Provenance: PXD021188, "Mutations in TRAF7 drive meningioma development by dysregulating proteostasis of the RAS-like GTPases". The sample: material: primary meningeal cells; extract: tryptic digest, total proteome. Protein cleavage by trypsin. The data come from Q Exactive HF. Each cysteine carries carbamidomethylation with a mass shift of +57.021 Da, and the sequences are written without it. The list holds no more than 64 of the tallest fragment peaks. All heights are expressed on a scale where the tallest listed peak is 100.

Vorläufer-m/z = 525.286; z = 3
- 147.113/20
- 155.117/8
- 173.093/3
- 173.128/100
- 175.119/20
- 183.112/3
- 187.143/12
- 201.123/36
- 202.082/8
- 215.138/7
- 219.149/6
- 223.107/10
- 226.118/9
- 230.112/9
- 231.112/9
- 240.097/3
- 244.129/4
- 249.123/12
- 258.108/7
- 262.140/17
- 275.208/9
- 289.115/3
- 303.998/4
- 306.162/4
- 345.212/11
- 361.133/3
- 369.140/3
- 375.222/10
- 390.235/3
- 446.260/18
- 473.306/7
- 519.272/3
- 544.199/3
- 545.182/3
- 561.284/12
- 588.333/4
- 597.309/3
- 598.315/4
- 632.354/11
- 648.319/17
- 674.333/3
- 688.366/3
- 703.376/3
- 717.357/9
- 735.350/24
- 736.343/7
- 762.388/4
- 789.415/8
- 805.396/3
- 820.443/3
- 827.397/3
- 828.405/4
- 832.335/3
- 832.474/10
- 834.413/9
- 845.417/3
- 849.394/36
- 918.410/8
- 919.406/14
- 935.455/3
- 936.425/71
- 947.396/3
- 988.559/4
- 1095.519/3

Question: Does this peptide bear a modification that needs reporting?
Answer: No modification to report.

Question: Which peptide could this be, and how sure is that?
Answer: VTQEQGVSLLEDKK
Reliability: 99%

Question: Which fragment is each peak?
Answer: y1 (147.11), y2 (275.21), y3 (390.24), y4 (519.27), y5 (632.35), y7 (832.47), y9 (988.56), b2 (201.12), b2-H2O (183.11), a2 (173.13), int(GVS-H2O) (226.12), int(GVS) (244.13)

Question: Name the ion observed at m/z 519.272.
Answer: The ion observed at m/z 519.272 is y4. It represents the last 4 residues (EDKK), charge 1+.

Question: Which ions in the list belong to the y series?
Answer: y1, y2, y3, y4, y5, y7 and y9.